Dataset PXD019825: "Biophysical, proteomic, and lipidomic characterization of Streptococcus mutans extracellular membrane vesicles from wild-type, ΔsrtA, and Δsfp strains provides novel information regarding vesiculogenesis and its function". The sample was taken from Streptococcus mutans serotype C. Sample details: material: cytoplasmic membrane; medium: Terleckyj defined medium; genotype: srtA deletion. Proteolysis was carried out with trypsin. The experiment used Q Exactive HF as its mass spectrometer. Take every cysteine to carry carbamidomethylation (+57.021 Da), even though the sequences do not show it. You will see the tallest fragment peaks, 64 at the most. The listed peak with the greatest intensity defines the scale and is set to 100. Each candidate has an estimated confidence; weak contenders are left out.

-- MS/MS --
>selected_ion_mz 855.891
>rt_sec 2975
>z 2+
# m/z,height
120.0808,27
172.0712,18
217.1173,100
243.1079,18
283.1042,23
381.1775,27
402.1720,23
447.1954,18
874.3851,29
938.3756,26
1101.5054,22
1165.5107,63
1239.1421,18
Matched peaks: y3 +M[Oxidation]SK 381.1775; y8 938.3756; y10 +NL 1165.5107; b2 +GN 172.0712; b3 +A 243.1079; b5 +GF 447.1954; y2-NH3 217.1173; y8-CH4SO 874.3851; y10-CH4SO 1101.5054; b4-NH3 283.1042; Imm-F 120.0808
Top hit: GNAGFVNLDDNNVM[Oxidation]SK (prob. 90%)
Elemental formula: C70H111N21O27S
Share of listed intensity explained: 90%
Bond coverage: 6 of 15
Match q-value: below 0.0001
Source protein: Maltose/maltodextrin ABC transporter, sugar-binding protein MalX (malX, Q8DT28)
Protein's organism: Streptococcus mutans
Precursor neutral mass: 1709.767 Da